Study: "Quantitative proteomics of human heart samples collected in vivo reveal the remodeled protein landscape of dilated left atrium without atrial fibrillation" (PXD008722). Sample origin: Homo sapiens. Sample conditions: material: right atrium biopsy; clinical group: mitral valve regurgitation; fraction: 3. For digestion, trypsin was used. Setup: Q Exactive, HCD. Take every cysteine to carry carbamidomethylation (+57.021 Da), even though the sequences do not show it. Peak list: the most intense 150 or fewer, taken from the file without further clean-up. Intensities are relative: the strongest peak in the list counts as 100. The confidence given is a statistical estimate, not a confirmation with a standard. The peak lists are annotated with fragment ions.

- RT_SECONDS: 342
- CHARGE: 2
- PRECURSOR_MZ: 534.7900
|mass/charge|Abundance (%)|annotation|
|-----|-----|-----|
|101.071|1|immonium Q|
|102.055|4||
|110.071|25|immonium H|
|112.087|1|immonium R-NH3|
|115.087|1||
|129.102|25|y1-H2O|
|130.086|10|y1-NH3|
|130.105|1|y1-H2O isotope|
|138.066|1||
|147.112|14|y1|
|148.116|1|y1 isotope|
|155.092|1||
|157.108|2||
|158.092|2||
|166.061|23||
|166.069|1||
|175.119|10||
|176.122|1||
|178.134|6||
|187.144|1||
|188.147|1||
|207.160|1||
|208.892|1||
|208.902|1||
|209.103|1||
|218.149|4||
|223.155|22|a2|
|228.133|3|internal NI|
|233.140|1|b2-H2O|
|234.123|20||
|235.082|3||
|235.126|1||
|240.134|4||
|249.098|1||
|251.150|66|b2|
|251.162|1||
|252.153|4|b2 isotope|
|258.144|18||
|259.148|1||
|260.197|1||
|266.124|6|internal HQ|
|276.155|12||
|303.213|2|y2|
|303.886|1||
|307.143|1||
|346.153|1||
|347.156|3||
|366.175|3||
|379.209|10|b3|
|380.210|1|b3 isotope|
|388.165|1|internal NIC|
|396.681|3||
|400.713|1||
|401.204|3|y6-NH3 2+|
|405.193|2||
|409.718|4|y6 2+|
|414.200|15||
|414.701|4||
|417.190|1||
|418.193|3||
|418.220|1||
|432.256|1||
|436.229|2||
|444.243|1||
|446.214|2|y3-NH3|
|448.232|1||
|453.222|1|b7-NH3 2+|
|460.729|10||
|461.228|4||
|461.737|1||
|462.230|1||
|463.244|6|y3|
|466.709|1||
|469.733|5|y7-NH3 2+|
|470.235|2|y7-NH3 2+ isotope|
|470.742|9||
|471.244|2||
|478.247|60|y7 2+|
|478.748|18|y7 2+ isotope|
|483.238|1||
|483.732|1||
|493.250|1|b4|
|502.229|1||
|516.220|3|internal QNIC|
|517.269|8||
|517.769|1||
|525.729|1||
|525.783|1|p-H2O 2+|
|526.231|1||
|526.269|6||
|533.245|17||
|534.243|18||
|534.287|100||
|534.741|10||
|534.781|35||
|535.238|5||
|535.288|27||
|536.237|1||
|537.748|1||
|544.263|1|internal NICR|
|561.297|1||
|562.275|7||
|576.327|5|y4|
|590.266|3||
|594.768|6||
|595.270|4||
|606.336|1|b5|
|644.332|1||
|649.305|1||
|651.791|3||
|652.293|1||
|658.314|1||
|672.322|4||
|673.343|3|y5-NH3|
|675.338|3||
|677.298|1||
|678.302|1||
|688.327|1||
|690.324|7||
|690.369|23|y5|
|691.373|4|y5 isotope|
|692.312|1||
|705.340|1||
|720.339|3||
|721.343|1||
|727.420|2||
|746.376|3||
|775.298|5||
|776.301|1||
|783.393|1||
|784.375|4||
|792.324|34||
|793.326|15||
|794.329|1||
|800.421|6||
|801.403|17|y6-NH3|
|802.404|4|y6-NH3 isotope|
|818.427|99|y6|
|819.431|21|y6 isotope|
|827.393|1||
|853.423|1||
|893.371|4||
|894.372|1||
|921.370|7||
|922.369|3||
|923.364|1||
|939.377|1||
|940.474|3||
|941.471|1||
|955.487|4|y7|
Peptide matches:
  LHQNICRK	0.99
Bonds covered: 7 of 7 | Protein match: Phenylalanine--tRNA ligase beta subunit (FARSB, Q9NSD9) | Protein positions: 146-153 | Neutral mass: 1067.565 Da | Order not shown by the fragments: none
Probably co-isolated: RFNDGSDEK [z=2] - y2 at 276.16, b3 at 418.22, b4 at 533.25, y5 at 535.24, b5 at 590.27, b6 at 677.30, b7 at 792.32, b8 at 921.37